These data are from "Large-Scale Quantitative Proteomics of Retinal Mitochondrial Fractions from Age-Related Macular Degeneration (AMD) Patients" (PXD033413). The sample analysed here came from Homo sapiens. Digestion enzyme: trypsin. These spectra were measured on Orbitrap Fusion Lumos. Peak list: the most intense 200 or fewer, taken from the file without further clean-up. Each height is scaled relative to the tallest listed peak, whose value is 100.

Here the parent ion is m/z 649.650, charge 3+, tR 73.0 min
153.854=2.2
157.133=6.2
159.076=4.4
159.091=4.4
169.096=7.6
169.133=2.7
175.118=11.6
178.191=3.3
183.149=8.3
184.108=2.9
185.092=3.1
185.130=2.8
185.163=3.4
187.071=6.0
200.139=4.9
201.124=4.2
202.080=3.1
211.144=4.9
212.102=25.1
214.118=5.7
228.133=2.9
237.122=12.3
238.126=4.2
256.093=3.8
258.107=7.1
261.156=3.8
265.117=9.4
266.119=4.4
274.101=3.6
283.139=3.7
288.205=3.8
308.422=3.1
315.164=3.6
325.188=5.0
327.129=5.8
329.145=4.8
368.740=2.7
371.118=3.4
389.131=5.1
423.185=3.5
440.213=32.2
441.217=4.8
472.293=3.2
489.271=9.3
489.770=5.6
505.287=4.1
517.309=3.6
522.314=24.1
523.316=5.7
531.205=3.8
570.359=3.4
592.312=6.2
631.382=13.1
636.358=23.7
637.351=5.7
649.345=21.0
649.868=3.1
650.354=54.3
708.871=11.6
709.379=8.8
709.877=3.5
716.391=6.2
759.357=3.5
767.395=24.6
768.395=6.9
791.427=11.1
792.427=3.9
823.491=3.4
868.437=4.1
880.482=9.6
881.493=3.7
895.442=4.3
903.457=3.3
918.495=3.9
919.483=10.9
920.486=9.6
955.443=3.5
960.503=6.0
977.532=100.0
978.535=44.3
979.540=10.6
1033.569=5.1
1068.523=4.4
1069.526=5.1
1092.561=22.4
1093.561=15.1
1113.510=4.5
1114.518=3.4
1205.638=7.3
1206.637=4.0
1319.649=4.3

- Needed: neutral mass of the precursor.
  Subtract 1.00728 from the m/z and multiply the result by 3: 1945.928 Da.

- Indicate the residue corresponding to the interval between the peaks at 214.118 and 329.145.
  A difference of 115.027 is observed; it matches aspartate (D), residue mass 115.027.

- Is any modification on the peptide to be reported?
  Negative.

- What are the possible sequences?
  AAADSDPNLDPLMNPHIR (prob. 99%)

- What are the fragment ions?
  internal AD-CO at 159.076, y_1 at 175.118, internal PL-CO at 183.149, internal PN-CO at 184.108, internal AD at 187.071, internal NL-CO at 200.139, internal PL at 211.144, internal PN at 212.102, b_3 at 214.118, internal NL at 228.133, internal ADS-H2O at 256.093, internal AAD at 258.107, internal ADS at 274.101, y_2 at 288.205, internal PNL at 325.188, internal DPN at 327.129, b_4 at 329.145, internal ADSD at 389.131, internal DPNL at 440.213, internal DPNL M+1 at 441.217, y_8 2+ at 489.271, y_8 2+ M+1 at 489.770, y_4-NH3 at 505.287, y_4 at 522.314, y_4 M+1 at 523.316, b_6 at 531.205, y_5 at 636.358, internal PNLDPL at 650.354, y_12 2+ at 708.871, y_6 at 767.395, y_6 M+1 at 768.395, y_7 at 880.482, y_7 M+1 at 881.493, y_8-NH3 at 960.503, y_8 at 977.532, y_8 M+1 at 978.535, y_8 M+2 at 979.540, y_9 at 1092.561, y_9 M+1 at 1093.561, y_10 at 1205.638, y_10 M+1 at 1206.637